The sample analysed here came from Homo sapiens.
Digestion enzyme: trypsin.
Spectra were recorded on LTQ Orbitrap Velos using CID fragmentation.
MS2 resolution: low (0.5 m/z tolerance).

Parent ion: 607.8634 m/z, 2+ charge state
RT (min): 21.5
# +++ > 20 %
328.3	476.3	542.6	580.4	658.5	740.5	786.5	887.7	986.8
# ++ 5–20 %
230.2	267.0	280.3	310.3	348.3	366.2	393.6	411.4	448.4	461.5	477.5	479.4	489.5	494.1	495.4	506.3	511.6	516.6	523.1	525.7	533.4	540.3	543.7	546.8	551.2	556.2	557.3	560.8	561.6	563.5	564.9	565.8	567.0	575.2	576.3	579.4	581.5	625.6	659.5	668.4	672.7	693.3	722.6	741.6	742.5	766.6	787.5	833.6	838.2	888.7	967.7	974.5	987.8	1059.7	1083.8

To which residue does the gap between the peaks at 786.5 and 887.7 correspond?
The difference is 101.2, which corresponds to threonine (T), residue mass 101.0.

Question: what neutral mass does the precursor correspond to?
Evaluating 2 × (m/z − 1.00728) gives 1213.712 Da.

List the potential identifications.
MPVTKPITVTK (secure, 99%)

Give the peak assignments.
448.4  y(4)+
658.5  y(6)+ +PI
786.5  y(7)+ +K
887.7  y(8)+ +T
986.8  y(9)+ +V
494.1  y(9)++
1083.8  y(10)+ +P
542.6  y(10)++
328.3  b(3)+ +MPV
967.7  b(9)+
230.2  y(2)-H2O+
310.3  b(3)-H2O+
411.4  b(4)-H2O+
659.5  y(6)+ isotope
787.5  y(7)+ isotope
888.7  y(8)+ isotope
987.8  y(9)+ isotope

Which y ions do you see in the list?
y4, y6, y7, y8, y9 and y10.